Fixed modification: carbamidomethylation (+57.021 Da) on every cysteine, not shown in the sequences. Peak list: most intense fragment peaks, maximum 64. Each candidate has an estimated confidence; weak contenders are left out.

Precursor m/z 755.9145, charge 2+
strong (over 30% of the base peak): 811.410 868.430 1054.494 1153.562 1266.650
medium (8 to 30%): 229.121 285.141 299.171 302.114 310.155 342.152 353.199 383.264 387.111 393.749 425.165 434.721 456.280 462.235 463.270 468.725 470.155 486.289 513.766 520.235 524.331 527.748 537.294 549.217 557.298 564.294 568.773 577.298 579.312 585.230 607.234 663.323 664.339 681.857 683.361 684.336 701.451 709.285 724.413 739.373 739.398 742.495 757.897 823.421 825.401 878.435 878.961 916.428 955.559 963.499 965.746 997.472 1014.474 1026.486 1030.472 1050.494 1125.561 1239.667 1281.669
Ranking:
- FHGILDQGEGVLII | 0.99
Mods: none
Formula: C70H111N17O20
Precursor error: -3.1 ppm
Explained intensity: 38%
Bond coverage: 7 of 13
Protein match: 26S proteasome non-ATPase regulatory subunit 11 (Psmd11, Q8BG32)
Precursor neutral mass: 1509.814 Da
Order not shown by the fragments: F1-G3, I4-Q7
Fragment annotation: 342.152 is b3, 811.410 is b7, 868.430 is b8, 434.721 is b8^2, 997.472 is b9, 1054.494 is b10, 527.748 is b10^2, 1153.562 is b11, 1266.650 is b12, 568.773 is b11-17^2, 681.857 is b13-17^2, 1125.561 is a11, 383.264 is int GVLI

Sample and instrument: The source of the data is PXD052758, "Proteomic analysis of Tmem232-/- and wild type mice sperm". The sample under study is from Mus musculus. Recorded for this sample: material: sperm from caudal epididymis; time: 8 weeks old; multiplexed genotypes: Tmem232 knockout and wild type. Proteolytic enzyme: trypsin. Instrument = timsTOF Pro. Fragments with a clear isotope pattern were recalculated as singly charged ions.